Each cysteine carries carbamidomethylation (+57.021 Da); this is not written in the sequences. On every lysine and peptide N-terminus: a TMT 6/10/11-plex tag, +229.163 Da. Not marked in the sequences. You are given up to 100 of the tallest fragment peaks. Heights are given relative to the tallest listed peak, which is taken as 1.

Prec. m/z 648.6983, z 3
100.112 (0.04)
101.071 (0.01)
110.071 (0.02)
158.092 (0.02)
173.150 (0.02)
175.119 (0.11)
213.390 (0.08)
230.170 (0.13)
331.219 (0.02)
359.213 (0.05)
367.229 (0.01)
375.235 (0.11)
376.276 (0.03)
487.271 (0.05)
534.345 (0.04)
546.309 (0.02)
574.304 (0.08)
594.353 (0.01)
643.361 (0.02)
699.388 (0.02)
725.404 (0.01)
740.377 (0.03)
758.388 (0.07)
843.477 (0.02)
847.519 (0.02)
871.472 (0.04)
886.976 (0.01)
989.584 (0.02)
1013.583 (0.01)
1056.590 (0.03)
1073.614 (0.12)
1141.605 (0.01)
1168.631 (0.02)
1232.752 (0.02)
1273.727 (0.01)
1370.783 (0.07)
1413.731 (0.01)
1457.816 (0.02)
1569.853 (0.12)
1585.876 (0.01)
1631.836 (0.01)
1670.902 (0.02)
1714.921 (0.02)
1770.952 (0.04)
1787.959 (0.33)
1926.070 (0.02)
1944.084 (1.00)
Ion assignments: y1 = 175.119, y3 = 375.235, y5 = 847.519, y7 = 1073.614, y9 = 1273.727, y10 = 1370.783, y11 = 1457.816, y12 = 1585.876, b1 = 359.213, b2 = 487.271, b3 = 574.304, b5 = 758.388, b6 = 871.472, b10 = 1569.853, b11 = 1670.902, y1-NH3 = 158.092, y7-NH3 = 1056.590, b5-H2O = 740.377, a1 = 331.219, a3 = 546.309, a6 = 843.477, p = 1944.084, PEKD internal = 699.388, imm(Q) = 101.071, intact tag = 230.170
Matches: {"EQSPSLPEKDTVR": 0.99}
Modified residues: only the fixed ones; Elemental formula: C78[13C]8H144N20[15N]2O28; Mass error: +0.1 ppm; Matched intensity: 73%; Bonds covered: 10 of 12; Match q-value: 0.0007; Taxon: Homo sapiens; Measured neutral mass: 1943.073 Da; Residues the ladder does not order: P7-E8, K9-D10

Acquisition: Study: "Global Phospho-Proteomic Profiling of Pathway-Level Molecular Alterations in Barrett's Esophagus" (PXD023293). The sample material stems from Homo sapiens. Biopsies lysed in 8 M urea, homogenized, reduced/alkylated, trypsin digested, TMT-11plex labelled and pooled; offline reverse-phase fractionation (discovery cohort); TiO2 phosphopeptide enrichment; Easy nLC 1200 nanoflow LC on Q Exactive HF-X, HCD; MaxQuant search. Sample details: material: esophageal biopsy; multiplexed: Barrett's esophagus, paired adjacent normal and non-Barrett's control biopsies. The proteins underwent trypsin digestion. Mass spectrometer: Q Exactive HF-X. Multiply charged fragments may be listed at their singly charged m/z, since the data were charge-deconvoluted.